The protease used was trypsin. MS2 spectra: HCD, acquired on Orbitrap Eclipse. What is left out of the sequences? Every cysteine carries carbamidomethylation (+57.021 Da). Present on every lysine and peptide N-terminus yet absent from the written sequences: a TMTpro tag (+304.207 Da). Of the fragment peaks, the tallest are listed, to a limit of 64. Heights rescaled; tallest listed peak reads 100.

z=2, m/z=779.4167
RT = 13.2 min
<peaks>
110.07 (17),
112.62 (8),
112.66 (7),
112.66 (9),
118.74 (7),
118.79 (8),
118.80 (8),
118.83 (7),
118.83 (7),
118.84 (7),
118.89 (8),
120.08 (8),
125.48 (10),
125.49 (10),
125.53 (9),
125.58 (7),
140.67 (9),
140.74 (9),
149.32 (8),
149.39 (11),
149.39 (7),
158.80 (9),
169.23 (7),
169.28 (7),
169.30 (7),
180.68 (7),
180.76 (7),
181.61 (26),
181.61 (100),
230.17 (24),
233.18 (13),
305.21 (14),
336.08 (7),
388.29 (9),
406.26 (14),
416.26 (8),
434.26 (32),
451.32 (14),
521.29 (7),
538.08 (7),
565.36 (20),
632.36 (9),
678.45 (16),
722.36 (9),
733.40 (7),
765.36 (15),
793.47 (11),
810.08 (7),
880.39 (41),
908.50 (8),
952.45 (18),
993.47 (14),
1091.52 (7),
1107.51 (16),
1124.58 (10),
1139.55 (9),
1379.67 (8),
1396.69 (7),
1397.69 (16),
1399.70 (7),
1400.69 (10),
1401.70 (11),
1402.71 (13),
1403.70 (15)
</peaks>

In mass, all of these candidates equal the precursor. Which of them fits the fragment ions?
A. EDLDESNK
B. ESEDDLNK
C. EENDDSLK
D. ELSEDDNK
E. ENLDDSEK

Choice B, ESEDDLNK.

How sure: almost certain, 99%
Labelled peaks: 305.21 (intact tag), 406.26 (a1), 434.26 (b1), 451.32 (y1), 521.29 (b2), 565.36 (y2), 678.45 (y3), 765.36 (b4), 793.47 (y4), 880.39 (b5), 908.50 (y5), 993.47 (b6), 1107.51 (b7), 1124.58 (y7)